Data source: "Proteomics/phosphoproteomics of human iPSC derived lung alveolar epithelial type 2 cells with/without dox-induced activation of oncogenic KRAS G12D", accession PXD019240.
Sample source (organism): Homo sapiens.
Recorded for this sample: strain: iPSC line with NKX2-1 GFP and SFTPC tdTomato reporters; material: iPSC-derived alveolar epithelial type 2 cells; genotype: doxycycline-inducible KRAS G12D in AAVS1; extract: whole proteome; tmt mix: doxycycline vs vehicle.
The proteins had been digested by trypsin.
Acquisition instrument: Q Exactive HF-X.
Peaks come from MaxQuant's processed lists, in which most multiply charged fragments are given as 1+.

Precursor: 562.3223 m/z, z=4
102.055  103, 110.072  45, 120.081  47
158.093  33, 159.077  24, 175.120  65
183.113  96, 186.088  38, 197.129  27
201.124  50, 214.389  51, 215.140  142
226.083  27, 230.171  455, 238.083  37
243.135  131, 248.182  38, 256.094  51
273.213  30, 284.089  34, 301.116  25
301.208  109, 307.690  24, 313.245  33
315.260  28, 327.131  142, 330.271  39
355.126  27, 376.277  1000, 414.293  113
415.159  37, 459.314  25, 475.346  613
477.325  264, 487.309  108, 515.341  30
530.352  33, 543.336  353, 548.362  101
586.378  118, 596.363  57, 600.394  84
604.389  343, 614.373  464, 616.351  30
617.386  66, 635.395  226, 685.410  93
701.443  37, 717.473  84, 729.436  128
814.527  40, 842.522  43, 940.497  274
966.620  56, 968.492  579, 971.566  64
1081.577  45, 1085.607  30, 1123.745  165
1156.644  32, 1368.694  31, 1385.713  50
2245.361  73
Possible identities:
  LEK[TMT6plex]ELENANDLLSATK[TMT6plex] - 99%
Elemental formula: C92[13C]8H170N22[15N]2O33
Calculated monoisotopic mass: 2245.2571 Da
Precursor mass error: +1.3 ppm
Matched intensity: 41%
Backbone bonds with an ion: 12 of 15
Organism: Homo sapiens
Measured neutral mass: 2245.260 Da
Interpreted peaks:
y1+ 376.277
whole tag 230.171
y2+ 477.325
y4+ 635.395
a2+ 215.140
b2+ 243.135
b4+ 729.436
imm E 102.055
y3+ 548.362
b3+ 600.394
y4-H2O+ 617.386
b6+ 971.566
b10+ 1385.713
b5+ 842.522
a5+ 814.527
int NAND 415.159
a4+ 701.443
y3-H2O+ 530.352
b8+ 1156.644
b10-NH3+ 1368.694
int EK[TMT6plex]E 616.351
b7+ 1085.607
int AND 301.116
y2-H2O+ 459.314